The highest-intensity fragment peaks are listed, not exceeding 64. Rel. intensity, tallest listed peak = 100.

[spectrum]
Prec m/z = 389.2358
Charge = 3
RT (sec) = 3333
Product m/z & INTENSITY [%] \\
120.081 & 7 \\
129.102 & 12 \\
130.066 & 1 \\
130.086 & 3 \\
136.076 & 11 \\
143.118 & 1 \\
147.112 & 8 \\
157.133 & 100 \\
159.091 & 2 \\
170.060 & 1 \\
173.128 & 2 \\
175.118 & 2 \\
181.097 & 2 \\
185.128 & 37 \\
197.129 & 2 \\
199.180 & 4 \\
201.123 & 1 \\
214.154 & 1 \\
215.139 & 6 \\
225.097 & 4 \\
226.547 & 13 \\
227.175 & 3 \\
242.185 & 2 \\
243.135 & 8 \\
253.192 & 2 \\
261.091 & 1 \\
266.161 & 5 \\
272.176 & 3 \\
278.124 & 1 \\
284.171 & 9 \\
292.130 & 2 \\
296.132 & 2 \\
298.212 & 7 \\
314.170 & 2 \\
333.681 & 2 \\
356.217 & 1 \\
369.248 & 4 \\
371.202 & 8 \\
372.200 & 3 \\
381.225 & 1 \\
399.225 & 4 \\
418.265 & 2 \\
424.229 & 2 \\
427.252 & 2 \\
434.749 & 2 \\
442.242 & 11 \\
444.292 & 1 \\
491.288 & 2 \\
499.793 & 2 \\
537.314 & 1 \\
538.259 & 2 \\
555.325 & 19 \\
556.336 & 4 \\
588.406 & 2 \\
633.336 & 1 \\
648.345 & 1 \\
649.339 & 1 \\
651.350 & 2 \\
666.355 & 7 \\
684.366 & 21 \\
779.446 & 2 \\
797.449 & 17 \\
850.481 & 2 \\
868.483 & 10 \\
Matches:
1. AILAIELASHK (99%)
Modified residues: none; Theoretical neutral mass: 1164.6867 Da; Bond coverage: 9 of 10; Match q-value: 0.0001; Protein's organism: Fervidobacterium pennivorans; Order not shown by the fragments: A1-I2
Labelled peaks:
y1: 147.112
y2: 284.171
y3: 371.202
y4: 442.242
y5: 555.325
y6: 684.366
y7: 797.449
y7^2: 399.225
y8: 868.483
y8^2: 434.749
y9^2: 491.288
b2: 185.128
b3: 298.212
b4: 369.248
y1-H2O: 129.102
y1-NH3: 130.086
y2-H2O: 266.161
y4-H2O: 424.229
y5-H2O: 537.314
y6-H2O: 666.355
y6-H2O^2: 333.681
y7-H2O: 779.446
y8-H2O: 850.481
a2: 157.133
IL-CO internal: 199.180
IE-CO internal: 215.139
SH internal: 225.097
IL internal: 227.175
IE internal: 243.135
ASH-H2O internal: 278.124
ASH internal: 296.132
AIE internal: 314.170
IEL internal: 356.217
LAIE internal: 427.252

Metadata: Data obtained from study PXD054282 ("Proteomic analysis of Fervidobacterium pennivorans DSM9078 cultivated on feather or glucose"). Sample species: Fervidobacterium pennivorans DSM 9078. Protease used: trypsin. Run on Orbitrap Exploris 480.